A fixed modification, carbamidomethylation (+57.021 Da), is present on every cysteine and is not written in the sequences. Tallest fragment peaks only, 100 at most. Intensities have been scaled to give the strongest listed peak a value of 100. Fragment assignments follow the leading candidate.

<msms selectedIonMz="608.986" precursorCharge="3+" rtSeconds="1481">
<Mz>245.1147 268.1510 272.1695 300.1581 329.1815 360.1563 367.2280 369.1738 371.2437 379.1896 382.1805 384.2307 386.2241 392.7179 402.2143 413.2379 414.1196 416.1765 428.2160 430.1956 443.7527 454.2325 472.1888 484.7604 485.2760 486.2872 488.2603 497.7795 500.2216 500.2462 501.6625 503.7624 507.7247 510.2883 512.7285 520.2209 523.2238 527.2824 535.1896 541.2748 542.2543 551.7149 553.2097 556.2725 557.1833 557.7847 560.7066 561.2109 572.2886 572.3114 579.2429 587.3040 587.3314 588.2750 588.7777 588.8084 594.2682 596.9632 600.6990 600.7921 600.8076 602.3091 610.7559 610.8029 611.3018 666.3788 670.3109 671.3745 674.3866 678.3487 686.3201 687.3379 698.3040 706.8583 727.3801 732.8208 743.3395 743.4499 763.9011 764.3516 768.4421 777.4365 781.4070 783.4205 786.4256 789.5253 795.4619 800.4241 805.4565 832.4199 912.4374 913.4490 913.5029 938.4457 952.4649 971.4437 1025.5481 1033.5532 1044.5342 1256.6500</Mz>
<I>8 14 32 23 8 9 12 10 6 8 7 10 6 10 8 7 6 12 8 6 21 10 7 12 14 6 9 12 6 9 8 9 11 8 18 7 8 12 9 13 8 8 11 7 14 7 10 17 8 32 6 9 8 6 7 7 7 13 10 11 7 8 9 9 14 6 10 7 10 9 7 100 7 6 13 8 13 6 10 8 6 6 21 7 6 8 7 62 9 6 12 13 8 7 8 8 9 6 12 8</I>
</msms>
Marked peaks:
mz,ion
272.17,y2
300.16,b3
360.16,DML internal
369.17,GPVD internal
371.24,y3
413.24,b4
416.18,DSNV internal
485.28,y4
556.27,PVDML internal
572.31,y5
666.38,b7
670.31,y6-NH3
678.35,y12²⁺
687.34,y6
706.86,y13²⁺
781.41,b8
800.42,y7
912.44,b9
913.45,b9 isotope
913.50,y8
1044.53,y9
Interpretation: GIEIGPVDMLIDSNVPR
Confidence: 99%
Modifications: none | Molecular formula: C79H133N21O26S | Monoisotopic mass: 1823.9451 Da | Explained intensity: 37% | Cleavages seen: 12 of 16 | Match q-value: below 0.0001 | From protein: Galactokinase (Amuc_0969, B2UQR6) | Position in protein: 111-127 | Species: Akkermansia muciniphila | Measured neutral mass: 1823.936 Da | Residues whose order the peaks leave open: G1-E3, P6-V7, P16-R17

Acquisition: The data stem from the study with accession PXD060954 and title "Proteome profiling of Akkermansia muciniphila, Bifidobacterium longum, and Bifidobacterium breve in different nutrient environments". The sample originates from Akkermansia muciniphila ATCC BAA-835. Conditions of this sample: strain: ATCC BAA-835; treatment: monoculture; medium: BHI base medium; material: cell pellet; time: 24 h. The proteins had been digested by trypsin. The mass spectrometer was timsTOF Pro.